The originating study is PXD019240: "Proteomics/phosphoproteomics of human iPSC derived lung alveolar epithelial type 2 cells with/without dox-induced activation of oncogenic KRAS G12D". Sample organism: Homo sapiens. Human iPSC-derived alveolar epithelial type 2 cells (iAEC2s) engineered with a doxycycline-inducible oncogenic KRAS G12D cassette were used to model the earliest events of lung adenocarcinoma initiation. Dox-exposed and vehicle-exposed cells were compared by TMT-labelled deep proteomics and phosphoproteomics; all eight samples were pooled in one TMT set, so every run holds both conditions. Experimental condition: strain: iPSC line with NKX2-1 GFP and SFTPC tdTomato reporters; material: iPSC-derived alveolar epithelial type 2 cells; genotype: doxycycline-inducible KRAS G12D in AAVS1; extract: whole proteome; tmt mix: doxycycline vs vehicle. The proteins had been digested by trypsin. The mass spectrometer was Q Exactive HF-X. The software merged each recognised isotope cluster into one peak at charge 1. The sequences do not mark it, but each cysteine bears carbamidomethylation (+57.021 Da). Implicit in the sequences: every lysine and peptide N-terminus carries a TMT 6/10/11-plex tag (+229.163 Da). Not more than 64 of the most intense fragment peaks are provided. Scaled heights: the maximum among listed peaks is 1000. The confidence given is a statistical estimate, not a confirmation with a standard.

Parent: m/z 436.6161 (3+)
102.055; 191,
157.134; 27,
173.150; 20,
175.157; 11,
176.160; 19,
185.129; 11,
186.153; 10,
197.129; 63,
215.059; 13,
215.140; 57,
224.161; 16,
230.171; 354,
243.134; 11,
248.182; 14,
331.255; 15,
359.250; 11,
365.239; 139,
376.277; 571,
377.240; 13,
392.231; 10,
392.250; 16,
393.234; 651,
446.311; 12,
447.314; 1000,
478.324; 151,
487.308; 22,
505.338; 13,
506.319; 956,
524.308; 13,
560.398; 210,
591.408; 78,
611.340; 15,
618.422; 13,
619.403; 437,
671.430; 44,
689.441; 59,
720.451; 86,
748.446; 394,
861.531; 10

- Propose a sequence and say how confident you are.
  YLIEIAK [99%]

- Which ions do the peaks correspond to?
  [(447.314, "y(2)+"), (506.319, "b(2)+"), (393.234, "b(1)+"), (376.277, "y(1)+"), (619.403, "b(3)+"), (748.446, "b(4)+"), (230.171, "cleaved tag"), (560.398, "y(3)+"), (102.055, "immonium E"), (478.324, "a(2)+"), (365.239, "a(1)+"), (720.451, "a(4)+"), (591.408, "a(3)+"), (689.441, "y(4)+"), (215.140, "IE-CO internal"), (671.430, "y(4)-H2O+"), (157.134, "IA-CO internal"), (224.161, "y(2)++"), (185.129, "IA internal"), (359.250, "y(1)-NH3+"), (243.134, "IE internal"), (861.531, "b(5)+")]

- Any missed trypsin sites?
  The peptide contains none.